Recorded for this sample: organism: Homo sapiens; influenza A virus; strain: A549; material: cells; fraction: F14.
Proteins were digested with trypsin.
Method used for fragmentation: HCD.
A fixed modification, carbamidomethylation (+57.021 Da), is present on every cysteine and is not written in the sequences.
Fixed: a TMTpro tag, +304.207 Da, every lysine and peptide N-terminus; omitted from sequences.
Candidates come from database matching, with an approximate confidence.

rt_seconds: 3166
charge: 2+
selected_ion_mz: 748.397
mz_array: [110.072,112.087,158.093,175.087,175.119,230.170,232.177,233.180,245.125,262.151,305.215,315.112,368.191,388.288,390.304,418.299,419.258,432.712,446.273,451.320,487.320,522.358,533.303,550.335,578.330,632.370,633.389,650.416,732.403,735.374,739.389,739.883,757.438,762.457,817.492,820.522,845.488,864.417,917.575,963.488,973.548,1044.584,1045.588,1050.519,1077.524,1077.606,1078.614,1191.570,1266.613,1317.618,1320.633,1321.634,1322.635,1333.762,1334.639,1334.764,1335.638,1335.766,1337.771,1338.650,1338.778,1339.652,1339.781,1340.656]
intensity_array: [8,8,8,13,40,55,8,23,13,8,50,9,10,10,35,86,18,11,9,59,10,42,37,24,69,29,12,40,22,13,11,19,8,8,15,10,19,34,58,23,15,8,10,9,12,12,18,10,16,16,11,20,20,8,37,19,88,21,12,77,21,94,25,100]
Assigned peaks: [(112.087, "Imm-R-NH3"), (158.093, "y1-NH3+"), (175.119, "y1+"), (245.125, "y2-NH3+"), (262.151, "y2+"), (305.215, "tag ion"), (419.258, "b1+"), (446.273, "y4+"), (533.303, "b2+"), (632.370, "y6+"), (735.374, "b3+"), (739.389, "prec-H2O++"), (739.883, "prec-NH3++"), (864.417, "b4+"), (963.488, "b5+"), (1050.519, "b6+"), (1077.524, "y9+")]
First choice: NNW[Oxidation]EVSALSR
Conf.: likely, 70%
Could also be: other (unlikely, 30%)